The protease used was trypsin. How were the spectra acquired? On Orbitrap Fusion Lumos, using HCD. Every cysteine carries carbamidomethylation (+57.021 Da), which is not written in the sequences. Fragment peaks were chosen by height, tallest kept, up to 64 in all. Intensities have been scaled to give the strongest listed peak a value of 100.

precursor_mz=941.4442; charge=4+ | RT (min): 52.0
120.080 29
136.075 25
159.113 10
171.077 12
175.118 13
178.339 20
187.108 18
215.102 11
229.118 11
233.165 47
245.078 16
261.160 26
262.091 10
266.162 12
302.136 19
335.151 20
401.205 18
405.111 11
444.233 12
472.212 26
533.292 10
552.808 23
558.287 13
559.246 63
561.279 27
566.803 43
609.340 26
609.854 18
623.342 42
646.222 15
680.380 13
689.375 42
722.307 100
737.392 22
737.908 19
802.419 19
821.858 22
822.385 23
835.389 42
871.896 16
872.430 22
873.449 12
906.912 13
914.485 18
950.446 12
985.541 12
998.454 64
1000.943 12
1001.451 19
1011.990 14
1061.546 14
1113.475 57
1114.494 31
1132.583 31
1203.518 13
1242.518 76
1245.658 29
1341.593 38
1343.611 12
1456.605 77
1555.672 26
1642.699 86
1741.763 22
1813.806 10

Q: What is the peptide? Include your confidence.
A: LFYHKPQFAILDECTSAVSVDVEDYIYSHCR
Est. probability: 99%

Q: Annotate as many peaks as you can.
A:
| m/z | ion |
|---|---|
| 120.080 | F immonium |
| 136.075 | Y immonium |
| 159.113 | internal VS-CO |
| 175.118 | y1 |
| 187.108 | internal VS |
| 215.102 | internal VD |
| 229.118 | internal LD |
| 233.165 | a2 |
| 245.078 | internal DE |
| 261.160 | b2 |
| 266.162 | internal HK |
| 302.136 | internal SVD |
| 335.151 | y2 |
| 401.205 | internal VSVD |
| 472.212 | y3 |
| 558.287 | b9-NH3++ |
| 559.246 | y4 |
| 561.279 | b4 |
| 566.803 | b9++ |
| 623.342 | b10++ |
| 689.375 | b5 |
| 722.307 | y5 |
| 737.392 | b12++ |
| 821.858 | y13++ |
| 835.389 | y6 |
| 906.912 | y15++ |
| 914.485 | b7 |
| 950.446 | y16++ |
| 998.454 | y7 |
| 1000.943 | y17++ |
| 1001.451 | y17++ iso1 |
| 1061.546 | b8 |
| 1113.475 | y8 |
| 1132.583 | b9 |
| 1242.518 | y9 |
| 1245.658 | b10 |
| 1341.593 | y10 |
| 1456.605 | y11 |
| 1555.672 | y12 |
| 1642.699 | y13 |
| 1741.763 | y14 |